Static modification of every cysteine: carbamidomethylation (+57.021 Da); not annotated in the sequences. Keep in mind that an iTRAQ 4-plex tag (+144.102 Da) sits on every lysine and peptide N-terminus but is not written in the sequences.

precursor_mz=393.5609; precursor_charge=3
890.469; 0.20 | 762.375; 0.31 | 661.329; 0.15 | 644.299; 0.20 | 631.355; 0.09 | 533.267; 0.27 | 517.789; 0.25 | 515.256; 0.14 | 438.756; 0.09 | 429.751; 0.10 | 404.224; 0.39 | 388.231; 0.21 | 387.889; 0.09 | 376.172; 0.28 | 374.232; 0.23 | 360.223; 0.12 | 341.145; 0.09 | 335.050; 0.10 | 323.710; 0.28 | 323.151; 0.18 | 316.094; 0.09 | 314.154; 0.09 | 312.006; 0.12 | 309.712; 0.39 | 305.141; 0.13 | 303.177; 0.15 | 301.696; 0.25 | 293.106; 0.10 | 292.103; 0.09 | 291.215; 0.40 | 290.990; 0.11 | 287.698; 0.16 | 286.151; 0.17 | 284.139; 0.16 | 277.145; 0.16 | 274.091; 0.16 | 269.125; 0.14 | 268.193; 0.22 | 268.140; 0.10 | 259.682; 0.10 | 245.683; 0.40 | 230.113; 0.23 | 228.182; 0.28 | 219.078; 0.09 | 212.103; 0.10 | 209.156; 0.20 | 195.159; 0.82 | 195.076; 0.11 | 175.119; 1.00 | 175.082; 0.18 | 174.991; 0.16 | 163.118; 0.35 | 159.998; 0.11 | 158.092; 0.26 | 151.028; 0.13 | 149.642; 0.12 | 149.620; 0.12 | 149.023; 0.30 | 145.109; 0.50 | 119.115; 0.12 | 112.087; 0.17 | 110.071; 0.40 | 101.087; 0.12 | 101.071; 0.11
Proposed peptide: KTQETQR (prob. 99%)
Modified residues: only the fixed ones | Monoisotopic mass: 1177.6659 Da | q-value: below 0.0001 | Protein match: RIB43A-like with coiled-coils protein 1 (Ribc1, Q9D0B8) | Protein positions: 287-293 | Order not fixed by the main ion series: none
Peak assignments: y1 (175.119), intact tag (145.109), y3 (404.224), y6 (762.375), b3^2 (323.710), y4 (533.267), y1-17 (158.092), b4^2 (388.231), b1^2 (209.156), y5-17 (644.299), y2-17 (286.151), immonium R-17 (112.087), y2 (303.177), y5 (661.329), y4-18 (515.256), immonium Q (101.071), b2^2 (259.682), b5-18^2 (429.751), parent-17^3 (387.889), b5^2 (438.756)

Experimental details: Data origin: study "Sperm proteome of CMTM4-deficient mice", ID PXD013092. The sample is from Mus musculus. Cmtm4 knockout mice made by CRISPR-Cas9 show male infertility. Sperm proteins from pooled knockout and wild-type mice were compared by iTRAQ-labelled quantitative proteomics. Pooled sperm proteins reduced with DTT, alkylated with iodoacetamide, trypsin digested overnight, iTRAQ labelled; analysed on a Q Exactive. Sample conditions: material: sperm; itraq mix: Cmtm4 knockout and wild type. Digestion protease: trypsin. Instrument = Q Exactive.